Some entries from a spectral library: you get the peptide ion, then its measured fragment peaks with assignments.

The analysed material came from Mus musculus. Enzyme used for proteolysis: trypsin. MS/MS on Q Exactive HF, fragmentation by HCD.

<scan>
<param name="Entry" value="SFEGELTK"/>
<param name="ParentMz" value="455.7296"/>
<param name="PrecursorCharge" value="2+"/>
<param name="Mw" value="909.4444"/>
<productMz>143.1182 145.0431 147.1130 154.0864 162.0917 169.1338 170.0602 171.1131 175.1192 185.1652 197.1287 207.1131 209.5267 209.5393 230.1140 235.1080 239.0891 243.0799 244.1119 248.1610 251.1500 258.1452 260.1066 267.1084 272.1072 276.1557 290.1463 294.1820 296.1071 305.0606 316.1140 322.2325 326.1714 327.1748 346.1470 346.6391 349.7009 354.1550 355.1523 361.2454 364.2343 377.1665 380.1935 406.2111 413.2150 423.7084 425.2148 437.2602 438.2426 493.2780 502.2731 526.2994 538.2984 547.3096 601.3425 639.3841 651.3840 653.3093 658.3400 676.3524 698.3946 781.4238 811.4140 824.4224</productMz>
<rel_int>81 81 165 53 74 104 51 53 153 166 71 1000 50 377 83 110 59 69 149 155 84 69 87 118 89 71 120 56 54 63 70 65 94 161 53 52 96 73 390 86 78 79 58 119 151 49 115 92 87 51 140 139 88 222 61 189 187 53 144 429 165 102 329 84</rel_int>
<label>"" "" "y1" "" "" "" "" "" "" "" "" "a2" "" "" "" "b2" "" "" "" "y2" "" "" "" "" "" "" "" "" "" "" "int EGE" "" "" "" "" "" "" "" "" "y3" "" "" "" "" "" "" "" "" "" "" "" "" "" "y5" "" "" "" "" "y6-H2O" "y6" "" "" "" ""</label>
</scan>
Chance of being right: 0.99

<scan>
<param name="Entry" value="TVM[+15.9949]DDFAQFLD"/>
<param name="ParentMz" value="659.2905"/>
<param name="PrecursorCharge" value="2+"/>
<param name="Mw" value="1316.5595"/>
<productMz>143.1180 147.1132 155.0706 169.0862 173.1287 175.1195 185.1650 187.0969 199.1810 200.1030 201.1234 227.1761 231.1121 231.1230 233.1652 247.1293 256.1302 261.1605 263.0702 263.1024 275.1492 305.0440 305.0661 319.1753 347.1718 348.1588 358.1391 378.0965 398.6628 401.2172 447.2238 463.1856 477.1655 516.2452 525.1663 532.2065 559.3600 560.2027 578.2118 596.2015 611.3241 624.3303 679.2778 707.2715 714.3121 724.2637 725.2821 727.3917 727.4591 760.2997 778.3088 796.3175 807.3023 813.3450 860.3809 871.3271 878.3749 906.3715 919.5338 924.3765 1007.4496 1032.6254 1053.4308 1071.4435</productMz>
<rel_int>135 165 106 193 666 181 164 819 121 310 409 91 112 237 992 1000 90 587 236 97 158 200 782 91 213 136 94 410 471 103 94 155 99 91 146 171 95 281 165 208 205 131 90 536 110 328 980 346 156 118 540 605 96 175 152 89 90 429 198 830 115 117 189 211</rel_int>
<label>"" "" "" "" "a2" "" "" "" "" "int AQ" "b2" "" "" "" "int FL-CO" "y2" "" "int FL" "int M[+15.9949]D" "int DF" "" "" "" "" "int FAQ" "b3" "" "int M[+15.9949]DD" "" "" "" "b4" "int VM[+15.9949]DD" "" "int M[+15.9949]DDF" "" "" "b5-H2O" "b5" "" "" "" "" "b6-H2O" "" "" "b6" "" "" "" "b7-H2O" "b7" "" "" "b8-CH4SO" "" "" "b8-H2O" "" "b8" "b9-CH4SO" "" "b9-H2O" "b9"</label>
</scan>
Chance of being right: 0.99